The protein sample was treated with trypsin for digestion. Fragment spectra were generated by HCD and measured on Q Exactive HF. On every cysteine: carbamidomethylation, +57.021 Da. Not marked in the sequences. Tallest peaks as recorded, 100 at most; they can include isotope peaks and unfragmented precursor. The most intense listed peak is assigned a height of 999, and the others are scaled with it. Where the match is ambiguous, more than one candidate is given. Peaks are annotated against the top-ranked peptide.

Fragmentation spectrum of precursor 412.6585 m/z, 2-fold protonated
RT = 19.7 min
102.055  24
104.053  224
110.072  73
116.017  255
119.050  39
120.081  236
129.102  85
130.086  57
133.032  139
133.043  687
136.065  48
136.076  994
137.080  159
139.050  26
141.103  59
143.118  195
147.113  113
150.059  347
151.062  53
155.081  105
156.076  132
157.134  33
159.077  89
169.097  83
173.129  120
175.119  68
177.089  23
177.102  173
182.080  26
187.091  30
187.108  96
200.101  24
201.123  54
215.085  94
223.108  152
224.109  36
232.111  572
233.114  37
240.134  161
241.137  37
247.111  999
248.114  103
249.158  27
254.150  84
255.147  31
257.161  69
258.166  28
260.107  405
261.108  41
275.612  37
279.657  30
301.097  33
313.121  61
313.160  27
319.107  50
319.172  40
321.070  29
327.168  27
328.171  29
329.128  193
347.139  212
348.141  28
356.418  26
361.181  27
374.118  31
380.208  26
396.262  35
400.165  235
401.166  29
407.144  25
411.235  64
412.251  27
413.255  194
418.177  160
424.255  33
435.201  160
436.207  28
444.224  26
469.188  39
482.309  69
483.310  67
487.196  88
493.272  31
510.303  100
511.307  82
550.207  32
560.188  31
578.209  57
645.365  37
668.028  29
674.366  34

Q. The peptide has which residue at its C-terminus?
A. Methionine (M)

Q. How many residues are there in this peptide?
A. The peptide has 7 residues.

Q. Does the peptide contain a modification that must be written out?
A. None.

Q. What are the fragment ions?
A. y1 +M 150.059, y2 +P 247.111, y3 +C 407.144, b2 +CV 260.107, b3 +S 347.139, b4 +A 418.177, b5 +C 578.209, b3-H2O 329.128, b4-H2O 400.165, a1 133.043, a2 232.111, internal SA 159.077, internal VS-H2O 169.097, internal VS 187.108, internal SAC-H2O 301.097, internal SAC 319.107, imm(M) 104.053, y1 iso1 151.062, a2 iso1 233.114, y2 iso1 248.114, b2 iso1 261.108, b3 iso1 348.141, b4-H2O iso1 401.166

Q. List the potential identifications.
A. CVSACPM (90%)

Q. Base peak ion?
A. The signal at m/z 247.111 corresponds to y2, namely the last 2 residues (PM), charge 1+.

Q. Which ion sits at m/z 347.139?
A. m/z 347.139 is labelled b3, which refers to the first 3 residues (CVS), charge 1+.

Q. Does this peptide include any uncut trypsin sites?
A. No.